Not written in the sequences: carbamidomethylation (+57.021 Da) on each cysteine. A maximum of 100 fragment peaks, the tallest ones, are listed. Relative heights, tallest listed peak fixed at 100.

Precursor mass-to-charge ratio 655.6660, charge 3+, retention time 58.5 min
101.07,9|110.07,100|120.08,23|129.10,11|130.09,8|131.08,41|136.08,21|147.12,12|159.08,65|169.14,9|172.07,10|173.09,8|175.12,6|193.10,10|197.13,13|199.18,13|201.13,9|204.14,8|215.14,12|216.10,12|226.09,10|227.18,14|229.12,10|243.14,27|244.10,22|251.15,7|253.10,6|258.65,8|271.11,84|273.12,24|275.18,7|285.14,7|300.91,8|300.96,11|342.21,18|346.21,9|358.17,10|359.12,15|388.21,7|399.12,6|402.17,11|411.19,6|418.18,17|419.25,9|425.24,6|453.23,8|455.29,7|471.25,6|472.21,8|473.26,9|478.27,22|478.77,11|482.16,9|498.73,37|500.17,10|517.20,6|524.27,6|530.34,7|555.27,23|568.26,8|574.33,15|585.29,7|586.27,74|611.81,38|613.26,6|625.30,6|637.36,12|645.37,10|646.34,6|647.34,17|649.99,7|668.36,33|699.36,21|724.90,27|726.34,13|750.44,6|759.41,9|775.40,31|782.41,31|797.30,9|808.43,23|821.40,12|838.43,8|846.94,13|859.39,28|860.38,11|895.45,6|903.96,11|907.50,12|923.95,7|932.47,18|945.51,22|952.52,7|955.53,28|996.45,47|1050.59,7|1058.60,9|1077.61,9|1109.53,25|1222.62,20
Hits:
* TGNEDLIILHCLPAFHD - 0.99
Modifications: only the fixed ones
Chemical formula: C87H133N23O27S
Calculated mass: 1963.9462 Da
Error: +15.2 ppm
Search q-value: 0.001
Protein match: Ornithine carbamoyltransferase (argF, A0AAW8R9Z6)
Position in protein: 263-279
Neutral mass: 1963.976 Da
Order not shown by the fragments: P13-A14, H16-D17
Fragment matches: 110.07 = imm(H), 120.08 = imm(F), 131.08 = a2, 159.08 = b2, 172.07 = int. GN, 199.18 = int. LI-28, 201.13 = int. DL-28, 216.10 = int. NE-28, 226.09 = int. NE-18, 227.18 = int. LI, 229.12 = int. DL, 244.10 = int. NE, 251.15 = int. LH, 253.10 = y2-18, 271.11 = y2, 273.12 = b3, 285.14 = int. FH, 342.21 = int. DLI, 358.17 = int. EDL, 359.12 = int. NED, 402.17 = b4, 411.19 = int. LHC, 418.18 = y3, 453.23 = int. PAFH, 455.29 = int. DLII, 471.25 = int. EDLI, 472.21 = int. NEDL, 498.73 = y8^2, 500.17 = b5-17, 517.20 = b5, 524.27 = int. ILHC, 555.27 = y9^2, 568.26 = y5-18, 586.27 = y5, 611.81 = y10^2, 613.26 = b6-17, 649.99 = precursor-17^3, 668.36 = y11^2, 699.36 = y6, 724.90 = y12^2, 726.34 = b7-17, 782.41 = y13^2, 846.94 = y14^2, 859.39 = y7, 895.45 = y15-17^2, 903.96 = y15^2, 923.95 = y16-17^2, 932.47 = y16^2, 952.52 = b9-17, 996.45 = y8, 1109.53 = y9, 1222.62 = y10

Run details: Recorded for this sample: material: bacterial cells; medium: meat simulation medium; time: exponential growth phase. Proteins were digested with trypsin. Fragment spectra were generated by HCD and measured on Q Exactive HF-X.